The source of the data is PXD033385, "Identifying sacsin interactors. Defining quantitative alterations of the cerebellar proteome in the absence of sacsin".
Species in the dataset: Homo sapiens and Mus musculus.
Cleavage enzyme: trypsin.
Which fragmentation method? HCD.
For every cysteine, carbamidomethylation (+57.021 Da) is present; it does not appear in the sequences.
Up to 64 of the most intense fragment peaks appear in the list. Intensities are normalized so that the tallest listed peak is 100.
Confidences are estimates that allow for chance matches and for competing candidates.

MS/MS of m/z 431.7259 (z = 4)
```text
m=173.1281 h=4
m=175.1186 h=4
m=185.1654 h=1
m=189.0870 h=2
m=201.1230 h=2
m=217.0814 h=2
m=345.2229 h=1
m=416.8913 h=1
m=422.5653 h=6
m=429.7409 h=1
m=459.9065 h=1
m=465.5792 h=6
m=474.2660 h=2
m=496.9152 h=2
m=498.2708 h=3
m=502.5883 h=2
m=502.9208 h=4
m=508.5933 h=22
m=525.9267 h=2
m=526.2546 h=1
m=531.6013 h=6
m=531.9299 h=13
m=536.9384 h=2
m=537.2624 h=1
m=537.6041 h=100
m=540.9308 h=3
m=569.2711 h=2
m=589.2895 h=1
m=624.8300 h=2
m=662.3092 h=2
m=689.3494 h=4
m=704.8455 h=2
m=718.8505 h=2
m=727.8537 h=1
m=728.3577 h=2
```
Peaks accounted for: {"y1": 175.1186, "y3": 345.2229, "y4": 474.2660, "y5": 589.2895, "y7++": 429.7409, "y8++": 498.2708, "y10+++": 422.5653, "y11+++": 465.5792, "y12+++": 508.5933, "y13+++": 537.6041, "b2": 201.1230, "b12++": 718.8505, "y10-NH3++": 624.8300, "y11-NH3++": 689.3494, "a2": 173.1281, "internal SE-CO": 189.0870, "internal SE": 217.0814}
Top candidate: LSEENRHLRDEGLR
Certainty: 99%
Chemical formula: C70H118N26O25 | Share of listed intensity explained: 77% | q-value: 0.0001 | Measured neutral mass: 1722.874 Da